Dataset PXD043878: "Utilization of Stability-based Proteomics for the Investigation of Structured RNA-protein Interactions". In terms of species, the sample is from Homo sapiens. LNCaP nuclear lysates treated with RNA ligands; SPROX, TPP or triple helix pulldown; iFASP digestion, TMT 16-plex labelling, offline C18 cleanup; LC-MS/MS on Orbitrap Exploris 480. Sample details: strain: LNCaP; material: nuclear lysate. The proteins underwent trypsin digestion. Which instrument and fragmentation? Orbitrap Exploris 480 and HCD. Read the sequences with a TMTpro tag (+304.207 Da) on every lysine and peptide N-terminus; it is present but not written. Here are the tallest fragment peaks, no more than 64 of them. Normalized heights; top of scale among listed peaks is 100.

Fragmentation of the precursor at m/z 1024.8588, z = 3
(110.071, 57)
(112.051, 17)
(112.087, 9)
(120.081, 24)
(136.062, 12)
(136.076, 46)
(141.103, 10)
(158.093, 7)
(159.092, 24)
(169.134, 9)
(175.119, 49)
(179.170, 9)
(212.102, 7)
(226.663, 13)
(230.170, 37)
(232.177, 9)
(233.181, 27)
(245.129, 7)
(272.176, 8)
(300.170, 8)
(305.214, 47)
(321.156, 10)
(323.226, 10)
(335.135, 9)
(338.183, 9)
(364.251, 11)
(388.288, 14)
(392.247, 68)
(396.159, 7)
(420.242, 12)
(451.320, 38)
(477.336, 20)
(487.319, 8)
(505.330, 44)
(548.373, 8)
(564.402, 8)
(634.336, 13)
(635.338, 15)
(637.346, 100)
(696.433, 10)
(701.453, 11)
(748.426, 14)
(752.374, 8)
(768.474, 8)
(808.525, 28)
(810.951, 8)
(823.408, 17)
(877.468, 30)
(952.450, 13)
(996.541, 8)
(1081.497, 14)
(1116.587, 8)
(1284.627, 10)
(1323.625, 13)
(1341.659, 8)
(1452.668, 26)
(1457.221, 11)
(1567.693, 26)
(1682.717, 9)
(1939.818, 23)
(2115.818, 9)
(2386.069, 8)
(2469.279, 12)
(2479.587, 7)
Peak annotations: 175.119 [y1+ +R]; 338.183 [y2+ +Y]; 637.346 [y4+ +WI]; 752.374 [y5+ +D]; 823.408 [y6+ +A]; 952.450 [y7+ +E]; 1081.497 [y8+ +E]; 1323.625 [y10+ +LE]; 1452.668 [y11+ +E]; 1567.693 [y12+ +D]; 1682.717 [y13+ +D]; 1939.818 [y16+ +GAE]; 1284.627 [y19++ +PVK]; 392.247 [b1+ +S]; 505.330 [b2+ +I]; 701.453 [b4+ +PV]; 810.951 [b10++]; 996.541 [b13++ +ELE]; 158.093 [y1-NH3+]; 321.156 [y2-NH3+]; 487.319 [b2-H2O+]; 1116.587 [b15-H2O++]; 364.251 [a1+]; 477.336 [a2+]; 272.176 [int. WI-CO]; 300.170 [int. WI]; 112.087 [imm(R-NH3)]; 136.076 [imm(Y)]; 159.092 [imm(W)]; 305.214 [whole tag]
Proposed peptides: {"SIPVKGAEDDELEEEADWIYR": "confident, 99%"}
Modified residues: only the fixed ones
Backbone bonds with an ion: 15 of 20
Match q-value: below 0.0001
Source protein: Transcription elongation factor SPT6 (SUPT6H, Q7KZ85)
Protein positions: 302-322
Observed mass: 3071.555 Da
Order not shown by the fragments: P3-V4, G6-E8, L12-E13, W18-I19